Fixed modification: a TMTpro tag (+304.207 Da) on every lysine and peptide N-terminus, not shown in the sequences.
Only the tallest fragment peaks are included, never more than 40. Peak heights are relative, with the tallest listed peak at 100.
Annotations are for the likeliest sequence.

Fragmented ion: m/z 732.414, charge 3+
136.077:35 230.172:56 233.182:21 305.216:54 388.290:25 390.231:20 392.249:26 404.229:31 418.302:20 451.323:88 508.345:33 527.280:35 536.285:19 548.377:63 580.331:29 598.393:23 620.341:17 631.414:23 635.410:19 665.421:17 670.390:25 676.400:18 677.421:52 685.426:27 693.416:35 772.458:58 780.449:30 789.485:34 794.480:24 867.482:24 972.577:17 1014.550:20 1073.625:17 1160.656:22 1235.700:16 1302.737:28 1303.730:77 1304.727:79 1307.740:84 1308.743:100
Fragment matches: 451.323 y1; 548.377 y2; 305.216 tag ion; 527.280 b6-H2O++; 136.077 imm. Y; 404.229 b4++; 670.390 b3; 635.410 y3; 536.285 b6++
Possible sequences:
  HLDHYTVYNLSPK	0.98
Chemical formula: C89[13C]14H157N21[15N]4O27
Calculated monoisotopic mass: 2194.2032 Da
Explained intensity: 26%
Bond coverage: 6 of 12
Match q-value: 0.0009
From protein: Auxilin (Dnajc6, Q80TZ3)
Location: 127-139
Protein's organism: Mus musculus
Likely co-fragmented peptide: STSISSFK, 2+, precursor 732.94. Ions: 580.331 b3; 598.393 y2; 685.426 y3; 693.416 b4; 772.458 y4; 780.449 b5; 867.482 b6; 972.577 y6; 1014.550 b7; 1073.625 y7

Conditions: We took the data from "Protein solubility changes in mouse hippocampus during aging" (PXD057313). The sample comes from Mus musculus. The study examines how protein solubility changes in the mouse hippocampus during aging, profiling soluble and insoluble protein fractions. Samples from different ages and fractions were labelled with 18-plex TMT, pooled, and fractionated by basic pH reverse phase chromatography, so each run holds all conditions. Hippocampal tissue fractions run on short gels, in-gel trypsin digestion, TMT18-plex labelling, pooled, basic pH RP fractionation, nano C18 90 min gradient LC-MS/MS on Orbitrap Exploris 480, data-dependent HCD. The proteins had been digested by trypsin. Instrument: Orbitrap Exploris 480; fragmentation: HCD.